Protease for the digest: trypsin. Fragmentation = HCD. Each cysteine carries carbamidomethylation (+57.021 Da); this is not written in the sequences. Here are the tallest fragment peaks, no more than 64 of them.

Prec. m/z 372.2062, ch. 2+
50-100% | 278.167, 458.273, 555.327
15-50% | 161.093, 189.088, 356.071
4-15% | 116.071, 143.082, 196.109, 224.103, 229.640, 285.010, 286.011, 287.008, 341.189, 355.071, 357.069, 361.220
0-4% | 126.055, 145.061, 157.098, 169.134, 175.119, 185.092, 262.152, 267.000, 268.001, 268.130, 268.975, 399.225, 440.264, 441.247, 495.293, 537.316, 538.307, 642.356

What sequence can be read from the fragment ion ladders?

With m/z 372.2062 and charge 2+, the precursor has a neutral mass of 742.398 Da.

y ladder, read from the C-terminal end, beginning with water plus a proton (19.018):
y1 175.119: +156.101 = R
y2 262.152: +87.033 = S
y3 361.220: +99.068 = V
y4 458.273: +97.053 = P
y5 555.327: +97.054 = P
y6 642.356: +87.029 = S
Final y -> MH+: 101.05 = T

Result: TSPPVSR, 742.397 Da (calculated).

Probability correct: 99%
Marked peaks: {"y1": 175.119, "y2": 262.152, "y3": 361.220, "y4": 458.273, "y4 2+": 229.640, "y5": 555.327, "y5 2+": 278.167, "y6": 642.356, "b2": 189.088, "y4-H2O": 440.264, "y4-NH3": 441.247, "y5-H2O": 537.316, "b3-H2O": 268.130, "a2": 161.093, "int. SP-CO": 157.098, "int. SP": 185.092}